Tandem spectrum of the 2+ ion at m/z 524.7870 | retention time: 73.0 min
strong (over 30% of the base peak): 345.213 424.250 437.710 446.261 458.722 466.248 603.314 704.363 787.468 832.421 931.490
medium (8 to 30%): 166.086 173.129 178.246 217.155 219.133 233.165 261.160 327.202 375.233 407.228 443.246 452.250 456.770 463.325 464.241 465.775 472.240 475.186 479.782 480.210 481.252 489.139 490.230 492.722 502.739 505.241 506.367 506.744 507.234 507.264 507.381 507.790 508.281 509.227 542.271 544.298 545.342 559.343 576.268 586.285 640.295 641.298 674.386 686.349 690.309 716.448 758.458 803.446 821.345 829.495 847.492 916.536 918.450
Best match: VFDQLTQVV (almost certain)
Mods: none | Calculated mass: 1047.5601 Da | Bond coverage: 5 of 8 | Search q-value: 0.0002 | Species: Homo sapiens
Identified fragments:
  217.155 y(2)
  327.202 y(3)-18
  345.213 y(3)
  446.261 y(4)
  490.230 b(4)
  559.343 y(5)
  586.285 b(5)-17
  603.314 b(5)
  686.349 b(6)-18
  704.363 b(6)
  832.421 b(7)
  931.490 b(8)

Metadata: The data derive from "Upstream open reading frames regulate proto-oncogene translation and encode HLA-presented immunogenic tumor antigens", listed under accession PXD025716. Derived from Homo sapiens. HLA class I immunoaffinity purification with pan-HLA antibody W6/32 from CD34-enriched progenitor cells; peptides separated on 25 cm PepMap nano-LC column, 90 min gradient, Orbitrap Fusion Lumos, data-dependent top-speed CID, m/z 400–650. Recorded for this sample: material: CD34-enriched hematopoietic progenitor cells from mobilized blood; clinical group: benign (no hematological malignancy); extract: HLA class I peptides (W6/32 immunoaffinity); method: nano-LC-MS/MS, Orbitrap Fusion Lumos, CID, positive. Undigested sample; no protease applied. For these spectra the fragmentation method was CID.